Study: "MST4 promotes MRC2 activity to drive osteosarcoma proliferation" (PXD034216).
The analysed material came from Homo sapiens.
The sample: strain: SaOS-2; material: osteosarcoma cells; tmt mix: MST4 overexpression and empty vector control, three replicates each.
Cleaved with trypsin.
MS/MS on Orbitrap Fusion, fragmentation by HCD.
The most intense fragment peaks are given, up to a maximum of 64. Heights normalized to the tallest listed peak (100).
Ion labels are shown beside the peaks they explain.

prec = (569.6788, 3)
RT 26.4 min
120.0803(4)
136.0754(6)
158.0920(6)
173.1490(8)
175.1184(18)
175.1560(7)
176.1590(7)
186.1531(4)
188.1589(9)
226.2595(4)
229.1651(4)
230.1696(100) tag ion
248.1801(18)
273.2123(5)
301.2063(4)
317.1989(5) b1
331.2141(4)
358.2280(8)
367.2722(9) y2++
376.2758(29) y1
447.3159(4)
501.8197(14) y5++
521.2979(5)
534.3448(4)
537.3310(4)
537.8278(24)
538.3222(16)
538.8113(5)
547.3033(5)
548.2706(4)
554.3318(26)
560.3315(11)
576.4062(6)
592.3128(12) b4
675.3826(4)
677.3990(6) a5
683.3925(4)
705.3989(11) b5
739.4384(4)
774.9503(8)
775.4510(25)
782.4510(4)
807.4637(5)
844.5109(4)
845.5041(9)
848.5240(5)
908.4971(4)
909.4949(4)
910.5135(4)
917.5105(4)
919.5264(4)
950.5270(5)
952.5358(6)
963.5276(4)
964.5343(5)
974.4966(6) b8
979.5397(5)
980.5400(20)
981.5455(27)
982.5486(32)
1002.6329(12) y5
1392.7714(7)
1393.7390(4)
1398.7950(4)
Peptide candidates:
#1 (tmt)-SSTSLPGDK(tmt)K(tmt) (99%)
Mods: a TMT 6/10/11-plex tag on the N-terminus, a TMT 6/10/11-plex tag on K9 and a TMT 6/10/11-plex tag on K10 | Chemical formula: C66[13C]12H134N15[15N]3O23 | Calculated monoisotopic mass: 1706.0183 Da | Precursor mass error: -2.2 ppm | Bonds covered: 5 of 9